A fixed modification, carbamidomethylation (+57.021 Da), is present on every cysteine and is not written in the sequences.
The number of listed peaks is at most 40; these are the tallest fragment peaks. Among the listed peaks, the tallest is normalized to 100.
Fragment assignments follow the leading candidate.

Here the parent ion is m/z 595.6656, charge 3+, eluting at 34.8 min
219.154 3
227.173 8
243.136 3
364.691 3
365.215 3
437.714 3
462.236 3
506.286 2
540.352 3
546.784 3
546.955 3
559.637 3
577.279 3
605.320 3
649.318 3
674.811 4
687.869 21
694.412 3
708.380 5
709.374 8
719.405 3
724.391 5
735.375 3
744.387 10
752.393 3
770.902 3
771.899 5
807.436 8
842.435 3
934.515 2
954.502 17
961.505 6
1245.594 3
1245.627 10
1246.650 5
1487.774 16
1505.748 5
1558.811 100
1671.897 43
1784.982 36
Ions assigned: 365.215 (y(3)+ +FAK); 708.380 (y(6)+ +NTQ); 807.436 (y(7)+ +V); 954.502 (y(8)+ +F); 1245.627 (y(11)+ +PGH); 1487.774 (y(13)+ +NK); 744.387 (y(13)++); 1558.811 (y(14)+ +A); 1671.897 (y(15)+ +I); 227.173 (b(2)+ +II); 540.352 (b(5)+ +ANK); 694.412 (b(7)+ +PG); 735.375 (y(13)-H2O++); 770.902 (y(14)-H2O++); 1784.982 (parent+); 462.236 (internal-FVNT)
Top candidate: IIANKPGHFVNTQFAK (99%)
Formula: C83H129N23O21 | Theoretical neutral mass: 1783.9733 Da | Intensity explained: 72% | Bond coverage: 9 of 15 | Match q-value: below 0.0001 | Precursor neutral mass: 1783.975 Da

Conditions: The material is from Flavobacterium johnsoniae. The study asks what the TamA-like lipoprotein TamL does in the Bacteroidota Flavobacterium johnsoniae, using an IPTG-controlled TamL depletion strain. Cells were grown with IPTG (TamL expressed) or without it (TamL depleted), and outer membrane fractions and outer membrane vesicles were compared by label-free proteomics, with lipidomics and pull-downs as further analyses. Conditions of this sample: medium: CYE medium. The proteins had been digested by trypsin. Tandem mass spectra were obtained on timsTOF Pro.